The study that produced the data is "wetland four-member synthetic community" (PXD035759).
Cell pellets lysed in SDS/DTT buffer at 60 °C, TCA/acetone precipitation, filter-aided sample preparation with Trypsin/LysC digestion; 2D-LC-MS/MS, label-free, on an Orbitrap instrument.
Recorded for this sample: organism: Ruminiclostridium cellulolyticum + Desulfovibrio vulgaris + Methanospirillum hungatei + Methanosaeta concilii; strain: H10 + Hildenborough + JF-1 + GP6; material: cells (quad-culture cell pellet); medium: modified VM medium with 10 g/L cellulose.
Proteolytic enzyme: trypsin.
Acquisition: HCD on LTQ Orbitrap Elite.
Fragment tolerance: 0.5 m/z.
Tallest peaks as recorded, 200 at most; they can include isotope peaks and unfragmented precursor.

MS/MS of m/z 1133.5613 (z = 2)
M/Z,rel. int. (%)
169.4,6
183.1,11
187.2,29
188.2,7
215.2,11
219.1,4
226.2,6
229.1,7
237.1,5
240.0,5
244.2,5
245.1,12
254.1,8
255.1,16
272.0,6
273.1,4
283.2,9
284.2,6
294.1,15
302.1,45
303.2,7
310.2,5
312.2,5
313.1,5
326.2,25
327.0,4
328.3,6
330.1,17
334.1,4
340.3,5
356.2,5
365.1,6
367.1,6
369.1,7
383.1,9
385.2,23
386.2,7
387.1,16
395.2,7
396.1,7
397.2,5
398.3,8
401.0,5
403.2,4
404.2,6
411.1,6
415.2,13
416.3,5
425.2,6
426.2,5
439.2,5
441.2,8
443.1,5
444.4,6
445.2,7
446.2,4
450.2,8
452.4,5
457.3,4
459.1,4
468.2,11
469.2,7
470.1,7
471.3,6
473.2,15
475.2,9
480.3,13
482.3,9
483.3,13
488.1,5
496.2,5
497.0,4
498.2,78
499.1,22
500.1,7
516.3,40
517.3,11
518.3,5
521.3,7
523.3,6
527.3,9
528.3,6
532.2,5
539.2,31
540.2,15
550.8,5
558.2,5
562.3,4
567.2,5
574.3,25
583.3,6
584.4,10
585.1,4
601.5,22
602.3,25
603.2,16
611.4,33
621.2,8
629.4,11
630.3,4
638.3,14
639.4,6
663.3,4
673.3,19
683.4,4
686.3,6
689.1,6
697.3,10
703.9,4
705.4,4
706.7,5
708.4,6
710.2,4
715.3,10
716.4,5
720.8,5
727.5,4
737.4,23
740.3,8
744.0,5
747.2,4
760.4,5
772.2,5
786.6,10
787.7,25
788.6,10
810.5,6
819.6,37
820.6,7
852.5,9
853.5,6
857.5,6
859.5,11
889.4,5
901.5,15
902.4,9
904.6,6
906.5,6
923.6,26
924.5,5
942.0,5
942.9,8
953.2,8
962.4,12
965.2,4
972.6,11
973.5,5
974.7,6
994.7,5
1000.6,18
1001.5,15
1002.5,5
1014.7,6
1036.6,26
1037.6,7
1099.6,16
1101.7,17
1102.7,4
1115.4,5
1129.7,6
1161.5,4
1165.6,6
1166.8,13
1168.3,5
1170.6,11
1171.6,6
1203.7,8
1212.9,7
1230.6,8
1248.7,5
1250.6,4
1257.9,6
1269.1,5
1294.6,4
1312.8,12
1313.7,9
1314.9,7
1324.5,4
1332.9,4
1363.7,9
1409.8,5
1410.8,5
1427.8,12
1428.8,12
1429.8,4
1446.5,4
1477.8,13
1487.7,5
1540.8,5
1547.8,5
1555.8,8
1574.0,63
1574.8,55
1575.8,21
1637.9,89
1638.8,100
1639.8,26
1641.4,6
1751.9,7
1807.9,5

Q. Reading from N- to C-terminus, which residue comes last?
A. Residue: lysine (K).

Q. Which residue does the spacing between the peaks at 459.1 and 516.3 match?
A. The match is glycine (G): gap 57.2, residue mass 57.0.

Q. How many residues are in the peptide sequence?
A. A total of 21 residues.

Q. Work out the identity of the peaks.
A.
a2	187.2
b2	215.2
y2	294.1
a3	302.1
b3-H2O	312.2
b3	330.1
b4	459.1
y4	468.2
b5-H2O	498.2
b5-H2O 13C	499.1
b5	516.3
b5 13C	517.3
y5-H2O	521.3
y5	539.2
y5 13C	540.2
a6	601.5
b6-H2O	611.4
b6	629.4
b6 13C	630.3
y6	638.3
y6 13C	639.4
b7-H2O	708.4
y7	737.4
y15 2+	819.6
y8	852.5
y8 13C	853.5
y9-NH3	906.5
y9	923.6
y9 13C	924.5
y10	1036.6
y10 13C	1037.6
b10	1101.7
b10 13C	1102.7
y11	1165.6
b11	1230.6
y12	1312.8
y12 13C	1313.7
y13-H2O	1409.8
y13	1427.8
y13 13C	1428.8
y14	1540.8
y15	1637.9
y15 13C	1638.8

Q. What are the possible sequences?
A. TIDEGLPLDFEIADVVASSM[Oxidation]K [99%]

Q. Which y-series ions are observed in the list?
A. y2, y4, y5, y6, y7, y8, y9, y10, y11, y12, y13, y14 and y15.